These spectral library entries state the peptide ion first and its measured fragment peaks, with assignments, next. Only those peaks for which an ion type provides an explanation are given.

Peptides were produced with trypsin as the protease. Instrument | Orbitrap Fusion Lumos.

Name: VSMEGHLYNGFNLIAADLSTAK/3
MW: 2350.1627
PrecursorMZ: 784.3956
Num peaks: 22
110.071 35 immonium H
120.081 318 immonium F
129.102 89 y1-H2O+
136.075 69 immonium Y
147.112 111 y1+
187.107 60 b2+
200.139 75 y2-H2O+
218.150 54 y2+
258.108 82 int(AAD)
319.197 102 y3+
406.231 143 y4+
519.312 185 y5+
641.266 96 b6+
705.376 268 y7+
754.350 137 b7+
776.414 999 y8+
889.497 507 y9+
917.414 116 b8+
1088.487 245 b10+
1207.557 188 a11+
1235.546 80 b11+
1349.601 172 b12+
Probability: 99%

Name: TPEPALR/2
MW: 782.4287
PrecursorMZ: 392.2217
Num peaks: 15
102.055 30 immonium E
158.092 16 y1-NH3+
171.113 185 a2+
175.119 93 y1+
181.097 30 b2-H2O+
199.108 332 b2+
227.102 225 int(PE)
310.139 35 b3-H2O+
328.150 50 b3+
411.223 23 int(EPAL)
456.292 902 y4+
567.323 166 y5-H2O+
585.335 999 y5+
664.378 54 y6-H2O+
682.387 691 y6+
Probability: 95%

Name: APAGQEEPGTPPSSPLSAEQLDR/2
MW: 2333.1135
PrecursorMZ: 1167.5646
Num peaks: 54
141.102 39 a2+
169.097 53 b2+
175.119 56 y1+
186.087 31 int(GQ)
226.118 32 int(PAG)
240.133 25 b3+
241.080 11 int(EE-H2O)
258.106 14 int(QE)
259.090 14 int(EE)
290.145 12 y2+
297.156 21 b4+
315.129 16 int(GQE)
354.176 109 int(PAGQ)
369.138 13 int(QEE-H2O)
387.149 12 int(QEE)
397.217 12 a5+
403.230 11 y3+
408.188 34 b5-NH3+
425.213 63 b5+
444.170 12 int(GQEE)
483.216 61 int(PAGQE)
526.262 21 a6+
531.287 46 y4+
554.256 80 b6+
579.312 15 int(PPSSPL)
612.261 112 int(PAGQEE)
650.329 11 y12++
655.305 66 a7+
660.329 15 y5+
665.292 19 b7-H2O+
666.278 14 b7-NH3+
683.298 173 b7+
731.368 31 y6+
809.380 11 a9+
817.416 11 y16-H2O++
818.399 38 y7+
826.411 24 y16++
837.365 12 b9+
910.429 25 a10+
920.413 62 b10-H2O+
938.419 89 b10+
1010.520 16 y9-H2O+
1028.534 149 y9+
1115.565 56 y10+
1202.592 62 y11+
1299.651 115 y12+
1378.697 47 y13-H2O+
1396.705 999 y13+
1497.747 33 y14+
1554.773 43 y15+
1633.829 24 y16-H2O+
1634.809 17 y16-NH3+
1651.824 408 y16+
1780.875 16 y17+
Probability: 99%

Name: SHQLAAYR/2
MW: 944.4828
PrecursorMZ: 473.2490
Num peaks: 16
101.070 126 immonium Q
110.071 256 immonium H
136.075 118 immonium Y
158.092 61 y1-NH3+
175.118 141 y1+
197.102 224 a2+
207.087 55 b2-H2O+
225.098 911 b2+
321.155 102 y2-NH3+
353.155 178 b3+
409.219 65 y3+
429.733 100 y7++
480.256 209 y4+
593.336 455 y5+
704.373 241 y6-NH3+
721.398 999 y6+
Probability: 99%